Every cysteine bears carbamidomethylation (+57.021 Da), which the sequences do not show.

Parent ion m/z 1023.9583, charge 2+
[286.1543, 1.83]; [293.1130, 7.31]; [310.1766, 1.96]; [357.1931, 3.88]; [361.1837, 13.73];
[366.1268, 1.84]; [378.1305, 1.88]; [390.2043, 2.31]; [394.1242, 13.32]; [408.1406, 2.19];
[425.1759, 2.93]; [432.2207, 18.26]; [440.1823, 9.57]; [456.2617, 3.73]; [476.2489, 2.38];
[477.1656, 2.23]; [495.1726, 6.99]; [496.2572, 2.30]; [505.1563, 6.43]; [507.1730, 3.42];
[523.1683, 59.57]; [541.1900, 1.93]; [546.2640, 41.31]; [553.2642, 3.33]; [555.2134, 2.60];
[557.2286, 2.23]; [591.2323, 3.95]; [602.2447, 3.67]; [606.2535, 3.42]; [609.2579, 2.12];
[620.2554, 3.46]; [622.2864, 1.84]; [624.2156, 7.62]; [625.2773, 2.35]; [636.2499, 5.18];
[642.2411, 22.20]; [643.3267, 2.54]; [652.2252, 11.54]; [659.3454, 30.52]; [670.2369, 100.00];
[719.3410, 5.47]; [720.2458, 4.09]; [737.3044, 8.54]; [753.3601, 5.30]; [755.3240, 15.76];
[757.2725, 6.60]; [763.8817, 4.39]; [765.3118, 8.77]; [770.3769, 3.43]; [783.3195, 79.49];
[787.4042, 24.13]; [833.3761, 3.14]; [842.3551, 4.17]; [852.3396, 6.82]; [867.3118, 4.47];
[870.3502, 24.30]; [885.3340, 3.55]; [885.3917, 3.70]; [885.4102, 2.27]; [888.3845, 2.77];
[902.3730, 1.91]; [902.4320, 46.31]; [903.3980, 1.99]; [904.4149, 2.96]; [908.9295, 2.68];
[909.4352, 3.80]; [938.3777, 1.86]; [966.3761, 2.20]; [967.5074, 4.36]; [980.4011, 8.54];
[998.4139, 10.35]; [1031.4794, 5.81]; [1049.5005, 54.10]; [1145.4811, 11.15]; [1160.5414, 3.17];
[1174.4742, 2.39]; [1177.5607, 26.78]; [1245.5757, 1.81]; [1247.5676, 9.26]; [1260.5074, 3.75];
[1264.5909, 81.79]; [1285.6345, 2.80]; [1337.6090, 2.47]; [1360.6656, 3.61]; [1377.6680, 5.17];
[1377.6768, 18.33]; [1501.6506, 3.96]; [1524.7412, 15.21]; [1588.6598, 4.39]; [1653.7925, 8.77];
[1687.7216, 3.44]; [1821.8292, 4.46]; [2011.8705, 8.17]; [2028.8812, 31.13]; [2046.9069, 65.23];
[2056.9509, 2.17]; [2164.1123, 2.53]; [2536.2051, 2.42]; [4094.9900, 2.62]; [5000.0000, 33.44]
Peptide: DDYEFISQFDQLNAEGR
Estimated confidence: high
Lower-ranked matches: none found
PTMs: none; Formula: C89H127N23O33; Error: +2.6 ppm; Explained intensity: 78%; Bonds covered: 13 of 16; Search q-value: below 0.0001; Order taken from the database: E15-R17
Peak identities:
361.1837 → y3
432.2207 → y4
546.2640 → y5
659.3454 → y6
787.4042 → y7
902.4320 → y8
1049.5005 → y9
1177.5607 → y10
1264.5909 → y11
1377.6768 → y12
1524.7412 → y13
1653.7925 → y14
908.9295 → y15^2
394.1242 → b3
523.1683 → b4
670.2369 → b5
783.3195 → b6
870.3502 → b7
998.4139 → b8
1145.4811 → b9
1260.5074 → b10
1501.6506 → b12
770.3769 → y7-17
885.4102 → y8-17
1160.5414 → y10-17
1247.5676 → y11-17
505.1563 → b4-18
652.2252 → b5-18
765.3118 → b6-18
852.3396 → b7-18
980.4011 → b8-18
366.1268 → a3
495.1726 → a4
642.2411 → a5
755.3240 → a6
842.3551 → a7
2046.9069 → precursor
293.1130 → int. YE
390.2043 → int. EFI
408.1406 → int. DYE
440.1823 → int. YEF
476.2489 → int. FISQ
553.2642 → int. YEFI
555.2134 → int. DYEF
909.4352 → y15^2+i

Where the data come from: In terms of species, the sample is from Adineta vaga. Sample details: material: whole animal soluble protein extract. Digested with trypsin. The mass spectrometer used for acquisition was timsTOF Pro.